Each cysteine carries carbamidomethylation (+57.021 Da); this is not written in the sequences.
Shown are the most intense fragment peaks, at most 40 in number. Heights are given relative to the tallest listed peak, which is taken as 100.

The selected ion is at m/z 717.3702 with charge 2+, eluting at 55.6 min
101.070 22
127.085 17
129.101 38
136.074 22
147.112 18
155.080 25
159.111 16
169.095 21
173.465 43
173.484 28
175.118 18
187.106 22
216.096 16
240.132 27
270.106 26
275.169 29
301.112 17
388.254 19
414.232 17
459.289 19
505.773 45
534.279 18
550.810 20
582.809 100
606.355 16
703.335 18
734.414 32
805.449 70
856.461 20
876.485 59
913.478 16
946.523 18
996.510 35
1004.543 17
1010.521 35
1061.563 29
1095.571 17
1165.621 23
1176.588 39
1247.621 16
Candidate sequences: {"VSAN(deam)GQAAQFALGAK": "confident, 99%"}
Mods: deamidation on N4; Elemental formula: C62H100N18O21; Precursor error: -3.6 ppm; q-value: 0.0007; Observed mass: 1432.726 Da; Order not shown by the fragments: V1-S2, G13-A14
Fragment matches:
y1: 147.112
y3: 275.169
y4: 388.254
y5: 459.289
y6: 606.355
y7: 734.414
y8: 805.449
y9: 876.485
y10: 1004.543
y11: 1061.563
y12: 1176.588
y13: 1247.621
b2: 187.106
y1-H2O: 129.101
b2-H2O: 169.095
b3-H2O: 240.132
a2: 159.111
int N(deam)GQ: 301.112
imm(Q): 101.070

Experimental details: Species: Labeo rohita. Recorded for this sample: material: intestine tissue; treatment: vehicle (PBS injection); time: 48 hours post infection. The proteins underwent trypsin digestion. How were the spectra acquired? On Orbitrap Fusion, using HCD.